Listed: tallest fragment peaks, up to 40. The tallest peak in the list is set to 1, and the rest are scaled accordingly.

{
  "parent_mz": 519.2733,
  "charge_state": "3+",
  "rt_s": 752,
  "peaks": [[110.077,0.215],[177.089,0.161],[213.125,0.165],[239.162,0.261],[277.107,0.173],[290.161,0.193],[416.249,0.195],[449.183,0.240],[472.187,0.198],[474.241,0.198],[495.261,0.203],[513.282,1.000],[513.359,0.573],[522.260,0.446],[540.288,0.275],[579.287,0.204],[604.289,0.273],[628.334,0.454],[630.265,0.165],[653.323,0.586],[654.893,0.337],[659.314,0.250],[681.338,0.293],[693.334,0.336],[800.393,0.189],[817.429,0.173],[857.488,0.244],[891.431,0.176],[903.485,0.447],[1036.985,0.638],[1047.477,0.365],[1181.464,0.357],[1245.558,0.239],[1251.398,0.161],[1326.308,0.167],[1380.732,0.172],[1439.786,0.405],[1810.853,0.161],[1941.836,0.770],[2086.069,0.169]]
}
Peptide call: HSLISDFKDPPTAK
Probability correct: 90%
Other contenders: none found
Modifications: none
Calculated mass: 1554.8042 Da
Matched intensity: 19%
Source protein: Syntaxin-binding protein 1 (STXBP1, P61764)
Organism: Homo sapiens
Measured neutral mass: 1554.798 Da
Stretches of unproven order: H1-D6, P11-K14
Peak labels: 653.323 is b(6); 628.334 is y(6); 903.485 is y(8); 522.260 is b(9)(2+); 416.249 is y(4); 800.393 is b(7)

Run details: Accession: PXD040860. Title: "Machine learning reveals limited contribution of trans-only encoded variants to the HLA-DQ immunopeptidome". The sample derives from Homo sapiens. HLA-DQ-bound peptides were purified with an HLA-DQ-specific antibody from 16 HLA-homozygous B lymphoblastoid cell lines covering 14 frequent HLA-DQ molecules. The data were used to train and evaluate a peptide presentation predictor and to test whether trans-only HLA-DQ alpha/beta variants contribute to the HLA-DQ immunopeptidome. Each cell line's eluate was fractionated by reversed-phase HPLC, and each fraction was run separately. The peptides went into the measurement without being digested by a protease. The spectra were recorded on TripleTOF 5600.